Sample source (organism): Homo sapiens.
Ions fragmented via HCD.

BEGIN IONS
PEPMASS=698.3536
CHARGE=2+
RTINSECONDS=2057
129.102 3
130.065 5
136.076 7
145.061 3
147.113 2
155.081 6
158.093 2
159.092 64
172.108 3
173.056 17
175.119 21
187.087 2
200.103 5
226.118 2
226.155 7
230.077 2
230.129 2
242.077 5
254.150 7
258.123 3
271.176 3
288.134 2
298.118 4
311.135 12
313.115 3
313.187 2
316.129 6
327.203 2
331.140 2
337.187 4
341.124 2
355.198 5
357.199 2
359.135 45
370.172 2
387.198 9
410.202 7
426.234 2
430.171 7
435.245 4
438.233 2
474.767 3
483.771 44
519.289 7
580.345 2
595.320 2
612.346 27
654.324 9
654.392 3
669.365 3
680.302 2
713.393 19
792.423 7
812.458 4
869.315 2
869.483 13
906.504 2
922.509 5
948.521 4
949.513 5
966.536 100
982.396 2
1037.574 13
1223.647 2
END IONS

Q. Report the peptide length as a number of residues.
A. Its length is 12 residues.

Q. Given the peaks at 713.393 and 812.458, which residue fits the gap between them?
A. The residue matching the gap of 99.065 is valine (V), residue mass 99.068.

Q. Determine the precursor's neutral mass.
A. That works out to 1394.693 Da: (m/z − 1.00728) × 2.

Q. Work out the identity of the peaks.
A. 175.119 -> y(1), 387.198 -> y(3), 612.346 -> y(5), 713.393 -> y(6), 357.199 -> y(6)^2, 812.458 -> y(7), 869.483 -> y(8), 435.245 -> y(8)^2, 966.536 -> y(9), 483.771 -> y(9)^2, 1037.574 -> y(10), 519.289 -> y(10)^2, 1223.647 -> y(11), 173.056 -> b(1), 359.135 -> b(2), 430.171 -> b(3), 158.093 -> y(1)-NH3, 370.172 -> y(3)-NH3, 595.320 -> y(5)-NH3, 948.521 -> y(9)-H2O, 949.513 -> y(9)-NH3, 474.767 -> y(9)-H2O^2, 341.124 -> b(2)-H2O, 145.061 -> a(1), 331.140 -> a(2), 155.081 -> int. PG, 226.118 -> int. APG, 226.155 -> int. PK, 230.129 -> int. WA-CO, 254.150 -> int. PGV, 258.123 -> int. WA, 327.203 -> int. TPK, 355.198 -> int. PGVT, 438.233 -> int. PKPD, 580.345 -> int. PGVTPK, 159.092 -> imm(W)

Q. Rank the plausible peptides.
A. [Carbamyl]-EWAPGVTPKPDR (prob. 0.99)

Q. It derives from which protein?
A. RAS guanyl-releasing protein 4 (RASGRP4, Q8TDF6), residues 449 to 460.

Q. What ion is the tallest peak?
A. What appears at m/z 966.536 is y(9), namely the last 9 residues (PGVTPKPDR), charge 1+.

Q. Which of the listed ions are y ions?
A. y1, y3, y5, y6, y7, y8, y9, y10 and y11.

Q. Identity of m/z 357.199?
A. The peak at m/z 357.199 is y(6)^2: the last 6 residues (TPKPDR), charge 2+.